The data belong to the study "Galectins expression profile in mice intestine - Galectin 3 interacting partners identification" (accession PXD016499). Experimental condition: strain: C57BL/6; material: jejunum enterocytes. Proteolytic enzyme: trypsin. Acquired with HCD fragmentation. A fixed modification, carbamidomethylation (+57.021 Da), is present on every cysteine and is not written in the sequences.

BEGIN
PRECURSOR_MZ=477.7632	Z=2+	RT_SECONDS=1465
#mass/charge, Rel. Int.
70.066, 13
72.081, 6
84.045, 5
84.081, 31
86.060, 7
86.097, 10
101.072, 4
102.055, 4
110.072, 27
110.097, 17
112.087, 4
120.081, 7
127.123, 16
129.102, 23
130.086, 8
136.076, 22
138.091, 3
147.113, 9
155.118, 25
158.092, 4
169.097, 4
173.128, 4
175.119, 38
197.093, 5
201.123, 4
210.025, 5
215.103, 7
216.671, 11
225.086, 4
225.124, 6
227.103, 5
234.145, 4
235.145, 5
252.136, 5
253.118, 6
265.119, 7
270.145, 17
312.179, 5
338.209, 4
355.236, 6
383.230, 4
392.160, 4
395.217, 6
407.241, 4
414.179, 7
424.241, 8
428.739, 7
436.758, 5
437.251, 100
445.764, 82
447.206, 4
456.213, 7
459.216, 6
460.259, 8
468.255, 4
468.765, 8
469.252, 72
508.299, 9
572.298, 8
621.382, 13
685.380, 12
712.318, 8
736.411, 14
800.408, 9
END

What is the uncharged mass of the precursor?
953.512 Da, obtained as 2 × (m/z − 1.00728).

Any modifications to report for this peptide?
Modified: yes (an acetaldehyde adduct on the N-terminus and oxidation on M5).

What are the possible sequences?
* [Delta:H(2)C(2)]-KDILM[Oxidation]HR (prob. 0.90)

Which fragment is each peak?
84.081 immonium K-NH3, 86.097 immonium L/I, 110.072 immonium H, 112.087 immonium R-NH3, 127.123 a1+, 155.118 b1+, 158.092 y1-NH3+, 175.119 y1+, 252.136 b2-H2O+, 253.118 b2-NH3+, 270.145 b2+, 312.179 y2+, 355.236 a3+, 383.230 b3+, 395.217 y3-CH4SO+, 445.764 parent-CH4SO++, 459.216 y3+, 469.252 parent-NH3++, 508.299 y4-CH4SO+, 572.298 y4+, 621.382 y5-CH4SO+, 685.380 y5+, 736.411 y6-CH4SO+, 800.408 y6+

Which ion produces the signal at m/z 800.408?
Assignment for m/z 800.408: y6+, i.e. the last 6 residues (DILMHR), charge 1+.

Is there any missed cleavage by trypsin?
The sequence shows 1: after K1.

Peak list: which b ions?
b1, b2 and b3.